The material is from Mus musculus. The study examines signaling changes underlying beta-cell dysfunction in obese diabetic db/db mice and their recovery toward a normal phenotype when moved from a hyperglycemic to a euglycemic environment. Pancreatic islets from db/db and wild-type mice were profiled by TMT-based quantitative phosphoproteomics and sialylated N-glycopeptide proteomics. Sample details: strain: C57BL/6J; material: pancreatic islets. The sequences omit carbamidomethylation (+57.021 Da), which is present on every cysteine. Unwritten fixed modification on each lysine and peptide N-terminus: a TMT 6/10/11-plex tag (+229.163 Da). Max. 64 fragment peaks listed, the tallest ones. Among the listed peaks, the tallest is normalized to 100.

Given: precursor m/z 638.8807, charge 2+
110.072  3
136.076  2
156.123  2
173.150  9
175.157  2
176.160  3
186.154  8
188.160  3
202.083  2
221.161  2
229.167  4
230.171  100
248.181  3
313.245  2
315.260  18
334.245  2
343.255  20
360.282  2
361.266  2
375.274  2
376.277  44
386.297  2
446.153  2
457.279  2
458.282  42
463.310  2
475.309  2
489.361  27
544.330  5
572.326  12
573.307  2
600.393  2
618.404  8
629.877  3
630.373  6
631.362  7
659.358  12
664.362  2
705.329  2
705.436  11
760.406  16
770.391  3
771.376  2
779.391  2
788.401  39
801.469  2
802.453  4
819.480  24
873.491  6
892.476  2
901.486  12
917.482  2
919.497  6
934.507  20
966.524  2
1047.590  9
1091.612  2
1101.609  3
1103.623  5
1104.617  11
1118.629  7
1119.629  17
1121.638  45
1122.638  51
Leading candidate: LN[Deamidated]NSQ[Deamidated]IK - 0.99
Monoisotopic mass: 1275.7440 Da; Precursor error: +2.2 ppm; Share of listed intensity explained: 66%; Backbone bonds with an ion: 6 of 6; From protein: Lysosome-associated membrane glycoprotein 2 (Lamp2, P17047); Species: Mus musculus; Order not shown by the fragments: none
Identified fragments: [(376.277, "y1"), (489.361, "y2"), (618.404, "y3"), (705.436, "y4"), (819.480, "y5"), (934.507, "y6"), (343.255, "b1"), (458.282, "b2"), (572.326, "b3"), (659.358, "b4"), (788.401, "b5"), (901.486, "b6"), (600.393, "y3-H2O"), (801.469, "y5-H2O"), (802.453, "y5-NH3"), (917.482, "y6-NH3"), (770.391, "b5-H2O"), (771.376, "b5-NH3"), (315.260, "a1"), (544.330, "a3"), (631.362, "a4"), (760.406, "a5"), (873.491, "a6"), (629.877, "p-H2O++"), (630.373, "p-NH3++"), (202.083, "internal NS"), (446.153, "internal N[Deamidated]NSQ[Deamidated]"), (230.171, "cleaved tag")]